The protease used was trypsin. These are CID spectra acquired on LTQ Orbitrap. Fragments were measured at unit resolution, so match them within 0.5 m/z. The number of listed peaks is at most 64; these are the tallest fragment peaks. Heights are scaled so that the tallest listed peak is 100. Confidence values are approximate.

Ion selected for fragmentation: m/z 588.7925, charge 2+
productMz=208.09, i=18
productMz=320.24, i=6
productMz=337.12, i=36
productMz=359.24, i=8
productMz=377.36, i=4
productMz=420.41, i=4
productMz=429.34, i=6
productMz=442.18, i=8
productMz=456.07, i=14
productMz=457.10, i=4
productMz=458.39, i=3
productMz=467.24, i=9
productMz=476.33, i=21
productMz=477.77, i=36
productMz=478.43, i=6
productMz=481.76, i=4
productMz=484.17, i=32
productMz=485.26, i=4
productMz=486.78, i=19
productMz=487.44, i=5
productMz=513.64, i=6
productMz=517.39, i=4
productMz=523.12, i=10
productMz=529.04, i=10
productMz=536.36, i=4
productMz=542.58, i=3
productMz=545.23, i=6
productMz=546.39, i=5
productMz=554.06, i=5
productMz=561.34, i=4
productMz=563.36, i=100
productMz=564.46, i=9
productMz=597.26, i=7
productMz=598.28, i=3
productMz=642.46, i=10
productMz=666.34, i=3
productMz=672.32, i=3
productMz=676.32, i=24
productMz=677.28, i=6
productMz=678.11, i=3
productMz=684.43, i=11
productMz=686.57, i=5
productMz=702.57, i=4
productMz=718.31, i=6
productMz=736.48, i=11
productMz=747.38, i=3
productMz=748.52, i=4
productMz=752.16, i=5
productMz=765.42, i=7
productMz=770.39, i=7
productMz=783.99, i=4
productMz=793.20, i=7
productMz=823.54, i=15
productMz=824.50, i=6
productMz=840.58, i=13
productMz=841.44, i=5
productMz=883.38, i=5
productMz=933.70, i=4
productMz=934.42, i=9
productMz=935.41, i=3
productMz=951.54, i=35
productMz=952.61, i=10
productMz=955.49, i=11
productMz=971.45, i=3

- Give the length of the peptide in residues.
  9 amino acid residues.

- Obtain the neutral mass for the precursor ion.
  In daltons, 1175.570, from (m/z − 1.00728) × 2.

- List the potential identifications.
  QPQFISRDW
Conf.: firm, 99%

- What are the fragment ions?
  [(320.24, "y2"), (476.33, "y3"), (563.36, "y4"), (676.32, "y5"), (823.54, "y6"), (951.54, "y7"), (458.39, "y3-H2O"), (208.09, "b2-H2O"), (337.12, "b3-NH3"), (684.43, "b6-NH3"), (840.58, "b7-NH3"), (955.49, "b8-NH3"), (564.46, "y4+i"), (677.28, "y5+i"), (824.50, "y6+i"), (841.44, "b7-NH3+i"), (952.61, "y7+i")]

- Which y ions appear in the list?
  y2, y3, y4, y5, y6 and y7.

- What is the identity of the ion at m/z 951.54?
  m/z: 951.54 | Ion: y7 | Description: the last 7 residues (QFISRDW), charge 1+

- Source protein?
  Vitronectin (VTN, P04004), residues 331 to 339.

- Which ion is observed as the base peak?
  The identity of the m/z 563.36 peak is y4: the last 4 residues (SRDW), charge 1+.